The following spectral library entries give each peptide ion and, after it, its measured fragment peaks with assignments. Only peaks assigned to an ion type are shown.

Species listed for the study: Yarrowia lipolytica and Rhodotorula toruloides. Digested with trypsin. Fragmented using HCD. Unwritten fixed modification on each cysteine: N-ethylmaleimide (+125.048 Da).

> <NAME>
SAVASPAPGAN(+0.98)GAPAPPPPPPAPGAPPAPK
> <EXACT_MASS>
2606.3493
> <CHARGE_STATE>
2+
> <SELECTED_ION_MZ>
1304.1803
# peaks
[244.164,4] y2
[266.149,5] internal-PAP
[327.166,4] internal-ASPA
[416.213,3] b5
[469.203,11] internal-PGAN(+0.98)GA
[509.232,4] internal-PAPGAN(+0.98)
[509.309,33] y5
[584.299,7] b7
[694.390,16] y15 2+
[734.419,19] y8
[791.410,3] b10-H2O
[809.412,14] b10
[902.509,4] y10
[924.445,5] b11
[963.454,4] b12-H2O
[981.460,5] b12
[999.560,16] y11
[1012.531,83] y23 2+
[1052.500,25] b13
[1096.588,76] y25 2+
[1140.095,19] y26 2+
[1175.617,6] y27 2+
[1193.664,57] y13
[1202.567,10] b15-H2O
[1220.588,32] b15
[1290.712,28] y14
[1295.175,8] precursor-H2O 2+
[1387.771,100] y15
[1555.858,41] y17
[1626.889,6] y18
[1683.914,9] y19
[1798.941,9] y20
Estimated confidence: 0.99

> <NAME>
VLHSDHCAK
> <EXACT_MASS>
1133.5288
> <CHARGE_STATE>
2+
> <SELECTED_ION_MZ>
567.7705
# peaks
[110.070,25] immonium H
[129.101,10] y1-H2O
[147.111,9] y1
[185.164,48] a2
[213.159,14] b2
[251.150,5] internal-LH
[322.113,4] internal-HSD-H2O
[340.123,9] internal-HSD
[350.217,16] b3
[446.206,7] y3
[452.690,30] y7-H2O 2+
[459.196,4] b7 2+
[461.694,100] y7 2+
[494.717,4] b8 2+
[518.236,18] y8 2+
[558.767,18] precursor-H2O 2+
[583.263,17] y4
[698.292,8] y5
[785.323,44] y6
[904.364,6] y7-H2O
[922.380,35] y7
[988.429,6] b8
Estimated confidence: 0.99

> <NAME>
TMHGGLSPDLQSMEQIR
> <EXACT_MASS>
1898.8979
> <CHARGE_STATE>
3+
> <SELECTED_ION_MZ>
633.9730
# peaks
[110.071,4] immonium H
[175.118,10] y1
[213.086,15] internal-PD
[242.149,7] internal-LQ
[288.201,6] y2
[300.117,3] internal-SPD
[326.170,5] internal-PDL
[338.673,3] y5 2+
[370.152,4] b3
[391.185,3] b8 2+
[416.260,9] y3
[437.215,10] y7-H2O 2+
[439.695,2] b9-H2O 2+
[448.699,12] b9 2+
[454.232,3] internal-PDLQ
[484.198,3] b5
[496.237,5] b10-H2O 2+
[502.765,2] y8 2+
[505.241,9] b10 2+
[545.303,29] y4
[569.277,6] b11 2+
[597.280,14] b6
[600.290,3] y10-NH3 2+
[603.784,3] b12-H2O 2+
[608.805,4] y10 2+
[612.785,5] b12 2+
[627.970,3] precursor-H2O 3+
[666.302,16] b7-H2O
[676.343,28] y5
[684.313,33] b7
[745.369,4] y6-H2O
[763.376,100] y6
[873.419,7] y7-H2O
[874.407,17] y7-NH3
[878.379,4] b9-H2O
[891.434,38] y7
[896.391,67] b9
[991.471,4] b10-H2O
[1004.519,4] y8
[1009.475,22] b10
[1102.504,2] y9-NH3
[1119.538,5] y9
[1137.528,6] b11
[1206.556,3] b12-H2O
Estimated confidence: 0.99

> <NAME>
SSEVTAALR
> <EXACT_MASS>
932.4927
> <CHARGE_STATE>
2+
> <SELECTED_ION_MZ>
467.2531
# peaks
[145.096,1] internal-TA-CO
[147.075,15] a2
[157.060,14] b2-H2O
[173.091,1] internal-TA
[175.070,17] b2
[175.118,9] y1
[183.112,4] internal-VT-H2O
[189.086,2] internal-SE-CO
[199.070,4] internal-SE-H2O
[201.122,6] internal-VT
[211.106,1] internal-EV-H2O
[217.081,6] internal-SE
[229.117,3] internal-EV
[244.128,1] internal-TAA
[266.164,5] y5 2+
[271.175,2] y2-NH3
[286.102,37] b3-H2O
[288.202,5] y2
[304.113,21] b3
[315.699,1] y6 2+
[316.149,2] internal-SEV
[342.212,1] y3-NH3
[359.239,14] y3
[375.186,4] a4
[385.170,3] b4-H2O
[403.181,4] b4
[414.731,2] y8-H2O 2+
[430.276,28] y4
[458.247,5] precursor-H2O 2+
[504.231,1] b5
[513.312,2] y5-H2O
[514.298,1] y5-NH3
[531.324,100] y5
[612.380,1] y6-H2O
[630.392,59] y6
[741.424,6] y7-H2O
[759.434,40] y7
[828.455,1] y8-H2O
[846.468,3] y8
Estimated confidence: 0.99

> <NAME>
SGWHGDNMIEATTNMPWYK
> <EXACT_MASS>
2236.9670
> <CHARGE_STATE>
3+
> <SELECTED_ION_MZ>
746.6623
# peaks
[110.070,8] immonium H
[130.085,9] y1-NH3
[136.074,13] immonium Y
[147.111,17] y1
[198.085,30] internal-TN-H2O
[216.097,11] internal-TN
[310.175,9] y2
[443.163,17] b8 2+
[499.707,12] b9 2+
[564.227,15] b10 2+
[593.302,68] y4
[599.749,12] b11 2+
[691.789,13] b13-H2O 2+
[724.337,19] y5
[754.285,20] b7
[823.334,9] b15 2+
[838.382,28] y6
[885.322,100] b8
[939.429,39] y7
[998.408,40] b9
[1040.479,37] y8
[1111.510,34] y9
[1127.448,28] b10
[1198.488,22] b11
[1222.542,17] y10-H2O
[1240.557,40] y10
Estimated confidence: 0.99